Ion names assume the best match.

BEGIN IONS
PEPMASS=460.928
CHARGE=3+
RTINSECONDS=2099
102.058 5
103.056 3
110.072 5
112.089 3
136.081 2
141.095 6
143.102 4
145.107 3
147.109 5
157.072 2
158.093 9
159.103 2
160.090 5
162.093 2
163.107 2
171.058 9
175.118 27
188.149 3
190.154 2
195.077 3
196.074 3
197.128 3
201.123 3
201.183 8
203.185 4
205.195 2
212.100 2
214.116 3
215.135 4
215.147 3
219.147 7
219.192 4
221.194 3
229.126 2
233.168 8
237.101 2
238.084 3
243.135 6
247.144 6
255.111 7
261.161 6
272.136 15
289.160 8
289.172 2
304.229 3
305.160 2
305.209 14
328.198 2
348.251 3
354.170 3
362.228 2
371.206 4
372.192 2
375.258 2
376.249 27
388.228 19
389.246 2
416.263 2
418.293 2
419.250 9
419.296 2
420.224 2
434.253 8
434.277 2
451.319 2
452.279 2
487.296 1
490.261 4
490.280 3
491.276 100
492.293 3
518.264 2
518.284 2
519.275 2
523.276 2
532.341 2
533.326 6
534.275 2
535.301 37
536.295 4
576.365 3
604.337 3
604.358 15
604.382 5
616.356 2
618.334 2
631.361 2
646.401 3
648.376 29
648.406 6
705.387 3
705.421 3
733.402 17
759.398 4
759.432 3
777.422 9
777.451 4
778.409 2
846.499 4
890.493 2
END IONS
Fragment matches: 175.118 y1; 289.160 y2; 388.228 y3; 535.301 y4; 648.376 y5; 777.422 y6; 890.493 y7; 376.249 b1; 491.276 b2; 604.358 b3; 733.402 b4; 846.499 b5; 158.093 y1-NH3; 272.136 y2-NH3; 371.206 y3-NH3; 518.264 y4-NH3; 631.361 y5-NH3; 348.251 a1; 576.365 a3; 214.116 int. VN; 219.147 int. FV-CO; 243.135 int. IE; 247.144 int. FV; 261.161 int. LF; 305.209 tag ion
Suggested sequence: (itraq8)-ADIELFVNR, 99%
Mods: an iTRAQ 8-plex tag on the N-terminus | Molecular formula: C55[13C]7H101N16[15N]O18 | Calculated mass: 1379.7716 Da | Bond coverage: 8 of 8 | Source protein: Transmembrane 9 superfamily member 2 (Tm9sf2, P58021) | Neutral mass: 1379.762 Da | Order not shown by the fragments: none

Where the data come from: The specimen is from Mus musculus. Sample conditions: material: cultured fibroblast cells; time: 24 h treatment; medium: DMEM with 10% fetal bovine serum; mixed in run: normal NIH-3T3 and Ras-transformed NIH-3T3 cells treated with vehicle (DMSO), geldanamycin, PU-H71 or pochoxime A. The proteins underwent trypsin digestion. Instrument of acquisition: TripleTOF 5600.